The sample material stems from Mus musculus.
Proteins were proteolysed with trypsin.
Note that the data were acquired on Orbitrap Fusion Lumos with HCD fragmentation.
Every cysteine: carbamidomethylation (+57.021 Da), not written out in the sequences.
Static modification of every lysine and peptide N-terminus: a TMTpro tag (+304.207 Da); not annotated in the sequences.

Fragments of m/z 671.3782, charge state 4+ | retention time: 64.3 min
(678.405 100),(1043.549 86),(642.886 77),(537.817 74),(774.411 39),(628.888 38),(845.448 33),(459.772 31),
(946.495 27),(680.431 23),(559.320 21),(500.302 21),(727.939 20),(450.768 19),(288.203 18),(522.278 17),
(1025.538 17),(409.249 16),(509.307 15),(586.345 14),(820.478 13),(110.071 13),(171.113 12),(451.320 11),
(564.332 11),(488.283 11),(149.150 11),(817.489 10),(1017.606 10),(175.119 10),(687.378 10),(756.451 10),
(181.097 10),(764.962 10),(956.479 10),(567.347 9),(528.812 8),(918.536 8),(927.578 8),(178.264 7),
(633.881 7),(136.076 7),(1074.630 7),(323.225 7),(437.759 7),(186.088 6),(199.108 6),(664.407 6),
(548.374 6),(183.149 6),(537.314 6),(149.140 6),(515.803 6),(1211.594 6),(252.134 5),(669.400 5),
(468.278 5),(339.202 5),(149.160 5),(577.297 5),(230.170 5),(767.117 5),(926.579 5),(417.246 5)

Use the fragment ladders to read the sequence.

The precursor sits at m/z 671.3782 with charge 4+, so the neutral mass is 2681.484 Da.

With water plus a proton (19.018) as the starting point, the y ladder from the C-terminus reads:
y1 175.119: +156.101 = R
y2 288.203: +113.084 = L/I
y3 417.246: +129.043 = E
y4 488.283: +71.037 = A
y5 559.320: +71.037 = A
y6 687.378: +128.058 = Q
y7 774.411: +87.033 = S
y8 845.448: +71.037 = A
y9 946.495: +101.047 = T
y10 1043.549: +97.054 = P
Remainder from the last y ion to MH+: 1638.94 = a gap (residues unknown)

Reading from the N-terminal end, the b series starts at a proton (1.007):
b1 468.278: +467.271 = Y with the terminal +304.21
b2 567.347: +99.069 = V
b3 680.431: +113.084 = L/I
b4 817.489: +137.058 = H
b5 918.536: +101.047 = T
b6 1017.606: +99.070 = V
b7 1074.630: +57.024 = G

Across the two ladders, b 1074.630 to the complement of y 1043.549: 565.32 = a gap (residues unknown)

These singly charged ions give only part of the sequence: YVLHTVG[565.32 Da]PTASQAAELR. Leu and Ile weigh the same, so both are written L.

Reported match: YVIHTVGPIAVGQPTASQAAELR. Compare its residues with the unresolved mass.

565.32: PIAVGQ, 565.322 by calculation
Whole peptide: calculated 2681.483 Da, measured 2681.484.

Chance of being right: 99%
Annotated peaks: 110.071 H immonium, 136.076 Y immonium, 171.113 AV internal, 175.119 y_1, 181.097 PT-H2O internal, 186.088 GQ internal, 199.108 PT internal, 288.203 y_2, 339.202 GPIA internal, 409.249 b_4++, 417.246 y_3, 450.768 b_5-H2O++, 459.772 b_5++, 468.278 b_1, 488.283 y_4, 500.302 b_6-H2O++, 509.307 b_6++, 522.278 y_10++, 528.812 b_7-H2O++, 537.817 b_7++, 559.320 y_5, 567.347 b_2, 577.297 y_11-H2O++, 586.345 b_8++, 633.881 b_9-H2O++, 642.886 b_9++, 669.400 b_10-H2O++, 678.405 b_10++, 680.431 b_3, 687.378 y_6, 727.939 b_11++, 756.451 b_12++, 774.411 y_7, 817.489 b_4, 820.478 b_13++, 845.448 y_8, 918.536 b_5, 946.495 y_9, 1017.606 b_6, 1025.538 y_10-H2O, 1043.549 y_10, 1074.630 b_7, 1211.594 y_12-NH3